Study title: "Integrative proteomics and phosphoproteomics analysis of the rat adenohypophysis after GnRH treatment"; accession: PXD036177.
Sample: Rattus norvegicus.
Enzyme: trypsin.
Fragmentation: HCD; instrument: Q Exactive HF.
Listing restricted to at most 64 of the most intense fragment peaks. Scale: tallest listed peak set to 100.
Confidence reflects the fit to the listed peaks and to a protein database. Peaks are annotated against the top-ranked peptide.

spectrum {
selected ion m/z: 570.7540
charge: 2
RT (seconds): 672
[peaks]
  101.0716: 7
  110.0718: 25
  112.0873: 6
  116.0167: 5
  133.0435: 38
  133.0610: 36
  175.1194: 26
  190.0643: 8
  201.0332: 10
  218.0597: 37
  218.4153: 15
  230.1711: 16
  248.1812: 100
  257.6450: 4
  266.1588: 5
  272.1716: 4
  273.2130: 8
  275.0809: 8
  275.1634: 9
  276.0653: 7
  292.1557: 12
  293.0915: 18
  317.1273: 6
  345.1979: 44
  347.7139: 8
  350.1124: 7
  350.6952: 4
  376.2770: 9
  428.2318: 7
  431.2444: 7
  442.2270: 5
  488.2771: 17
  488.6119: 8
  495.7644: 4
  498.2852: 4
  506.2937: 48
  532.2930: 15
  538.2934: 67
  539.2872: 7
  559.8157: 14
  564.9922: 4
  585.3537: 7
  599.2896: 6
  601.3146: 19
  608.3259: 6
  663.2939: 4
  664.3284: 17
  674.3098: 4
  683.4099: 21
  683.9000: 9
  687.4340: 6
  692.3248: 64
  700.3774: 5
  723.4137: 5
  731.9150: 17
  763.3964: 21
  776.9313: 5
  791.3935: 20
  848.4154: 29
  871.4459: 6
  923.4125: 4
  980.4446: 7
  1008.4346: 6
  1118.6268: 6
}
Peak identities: 133.0610 y1 +N, 293.0915 y2 +C[+57.0215], 350.1124 y3 +G, 431.2444 b2 +[+229.1629]-SN, 532.2930 b3 +T, 692.3248 b4 +C[+57.0215], 791.3935 b5 +V, 848.4154 b6 +G, 1008.4346 b7 +C[+57.0215], 275.0809 y2-H2O, 276.0653 y2-NH3, 674.3098 b4-H2O, 664.3284 a4, 763.3964 a5, 980.4446 a7, 317.1273 internal-C[+57.0215]VG, 133.0435 immonium C(cam), 230.1711 whole tag
Candidates, best first: {"[+229.1629]-SNTC[+57.0215]VGC[+57.0215]N": 0.99}
Modifications: a TMT 6/10/11-plex tag on the N-terminus, carbamidomethylation on C4 and carbamidomethylation on C7; Elemental formula: C40[13C]4H74N13[15N]O17S2; Theoretical neutral mass: 1139.4902 Da; Precursor error: +2.8 ppm; Measured neutral mass: 1139.493 Da; Peptide ends: one end was not made by the enzyme